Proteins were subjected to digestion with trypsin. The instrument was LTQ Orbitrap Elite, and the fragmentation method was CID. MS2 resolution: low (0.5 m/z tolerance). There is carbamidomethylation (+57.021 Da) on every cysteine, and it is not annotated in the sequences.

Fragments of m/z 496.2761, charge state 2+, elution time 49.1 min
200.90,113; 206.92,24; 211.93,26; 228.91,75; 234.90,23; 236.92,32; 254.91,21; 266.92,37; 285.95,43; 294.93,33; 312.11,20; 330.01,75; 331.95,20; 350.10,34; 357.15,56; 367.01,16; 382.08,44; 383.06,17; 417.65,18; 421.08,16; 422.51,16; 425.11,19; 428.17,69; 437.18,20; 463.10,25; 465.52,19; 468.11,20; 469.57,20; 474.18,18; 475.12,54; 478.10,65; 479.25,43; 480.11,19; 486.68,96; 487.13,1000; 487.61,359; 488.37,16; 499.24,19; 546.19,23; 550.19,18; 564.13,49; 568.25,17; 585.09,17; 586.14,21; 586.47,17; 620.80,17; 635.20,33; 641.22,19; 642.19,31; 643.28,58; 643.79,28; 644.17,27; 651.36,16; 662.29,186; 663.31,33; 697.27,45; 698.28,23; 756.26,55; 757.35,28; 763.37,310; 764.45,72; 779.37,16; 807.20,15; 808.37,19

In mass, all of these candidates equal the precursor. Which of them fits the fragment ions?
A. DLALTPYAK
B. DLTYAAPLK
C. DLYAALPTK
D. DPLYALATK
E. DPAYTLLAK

Final answer: B, DLTYAAPLK. b and y ions matched to peaks: 4 for A, 11 for B, 4 for C, 1 for D and 1 for E.

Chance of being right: 95%
Peak identities: precursor-H2O^2 (487.13), y7 (763.37), y6 (662.29), a2 (200.90), b3 (330.01), y7 isotope (764.45), y4 (428.17), y3 (357.15), b4-H2O (475.12), b5 (564.13), y7^2 (382.08), b6 (635.20), y6 isotope (663.31), b5-H2O (546.19), b3-H2O (312.11)